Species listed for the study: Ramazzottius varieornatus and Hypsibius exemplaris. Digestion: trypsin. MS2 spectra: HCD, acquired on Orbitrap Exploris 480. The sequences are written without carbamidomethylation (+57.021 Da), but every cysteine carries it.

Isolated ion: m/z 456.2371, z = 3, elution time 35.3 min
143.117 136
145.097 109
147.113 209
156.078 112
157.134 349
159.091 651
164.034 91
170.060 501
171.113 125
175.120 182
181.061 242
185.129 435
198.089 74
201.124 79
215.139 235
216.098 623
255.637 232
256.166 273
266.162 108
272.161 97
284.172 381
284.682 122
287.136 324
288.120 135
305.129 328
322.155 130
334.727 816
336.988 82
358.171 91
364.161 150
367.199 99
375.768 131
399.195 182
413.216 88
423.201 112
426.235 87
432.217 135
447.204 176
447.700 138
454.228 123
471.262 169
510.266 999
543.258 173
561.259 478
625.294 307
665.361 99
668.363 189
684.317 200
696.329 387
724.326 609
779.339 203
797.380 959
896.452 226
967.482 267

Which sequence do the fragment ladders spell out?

The neutral mass calculated from the precursor m/z 456.2371 and charge 3+ is 1365.689 Da.

The y-ion series, read from the C-terminus, with a start of 19.018 (water plus a proton):
y1 147.113: +128.095 = K
y2 284.172: +137.059 = H
y3 413.216: +129.044 = E
y4 510.266: +97.050 = P
y5 625.294: +115.028 = D
y6 696.329: +71.035 = A
y7 797.380: +101.051 = T
y8 896.452: +99.072 = V
y9 967.482: +71.030 = A
Last y -> MH+ (whole peptide): 399.21 = residues left unassigned

b ions read from the N-terminal end; the starting point is a proton (1.007):
b2 216.098: +215.091 = possibly N + T, or Q + S (order not shown)
b3 287.136: +71.038 = A
b5 471.262: +184.126 = possibly A + L/I (order not shown)

From b 287.136, y 967.482 and the neutral mass: 113.09 = L/I

The steps fix [215.091 Da]ALAVTADPEHK, where a mass stands for residues that they leave open. I and L are not distinguished.

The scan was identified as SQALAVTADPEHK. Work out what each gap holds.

- SQ: calculated 215.091, observed 215.091
Whole peptide: calculated 1365.689 Da, measured 1365.689.

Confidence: 99%
Identified fragments: [(147.113, "y1"), (284.172, "y2"), (413.216, "y3"), (510.266, "y4"), (255.637, "y4++"), (625.294, "y5"), (696.329, "y6"), (797.380, "y7"), (399.195, "y7++"), (896.452, "y8"), (967.482, "y9"), (216.098, "b2"), (287.136, "b3"), (471.262, "b5"), (266.162, "y2-H2O"), (198.089, "b2-H2O"), (454.228, "b5-NH3"), (256.166, "int. ALA"), (272.161, "int. AVT"), (288.120, "int. TAD"), (364.161, "int. PEH")]